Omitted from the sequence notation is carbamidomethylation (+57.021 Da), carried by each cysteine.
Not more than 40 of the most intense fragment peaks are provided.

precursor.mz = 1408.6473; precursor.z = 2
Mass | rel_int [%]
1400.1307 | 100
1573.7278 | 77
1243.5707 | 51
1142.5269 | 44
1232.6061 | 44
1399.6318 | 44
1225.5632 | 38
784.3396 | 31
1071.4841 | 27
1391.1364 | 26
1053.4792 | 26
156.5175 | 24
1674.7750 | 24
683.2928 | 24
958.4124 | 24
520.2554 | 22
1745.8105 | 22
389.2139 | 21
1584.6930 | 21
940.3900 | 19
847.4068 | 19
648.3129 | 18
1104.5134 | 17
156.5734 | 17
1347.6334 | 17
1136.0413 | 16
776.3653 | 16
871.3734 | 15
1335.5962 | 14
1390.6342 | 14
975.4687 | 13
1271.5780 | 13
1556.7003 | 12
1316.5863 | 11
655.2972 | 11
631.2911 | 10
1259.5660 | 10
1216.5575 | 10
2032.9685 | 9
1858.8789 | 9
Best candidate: AINSCHTSSLATPEDKEQAQQMNQK
Confidence: confident, 99%
Modifications: only the fixed ones; Monoisotopic mass: 2815.2865 Da; Explained intensity: 91%; Bonds covered: 21 of 24; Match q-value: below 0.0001; From protein: Prolactin (PRL, P01236); Position in protein: 82-106; Organism: Homo sapiens; Neutral mass: 2815.280 Da; Residues whose order the peaks leave open: A1-I2, S4-C5, P13-E14
Ions assigned:
* 389.2139 = y3
* 520.2554 = y4
* 631.2911 = y5-NH3
* 648.3129 = y5
* 655.2972 = a6
* 683.2928 = b6
* 776.3653 = y6
* 784.3396 = b7
* 847.4068 = y7
* 871.3734 = b8
* 940.3900 = b9-H2O
* 958.4124 = b9
* 975.4687 = y8
* 1053.4792 = b10-H2O
* 1071.4841 = b10
* 1104.5134 = y9
* 1136.0413 = y20^2
* 1142.5269 = b11
* 1225.5632 = b12-H2O
* 1232.6061 = y10
* 1243.5707 = b12
* 1259.5660 = y22^2
* 1271.5780 = b23^2
* 1316.5863 = y23^2
* 1335.5962 = b24^2
* 1347.6334 = y11
* 1399.6318 = precursor-H2O^2
* 1400.1307 = precursor-NH3^2
* 1556.7003 = y13-NH3
* 1573.7278 = y13
* 1584.6930 = b15
* 1674.7750 = y14
* 1745.8105 = y15
* 1858.8789 = y16
* 2032.9685 = y18

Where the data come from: Taxonomy: Homo sapiens. Experimental condition: material: tumor tissue; clinical group: adamantinomatous craniopharyngioma. The protease used was trypsin. Instrument: Q Exactive Plus, HCD.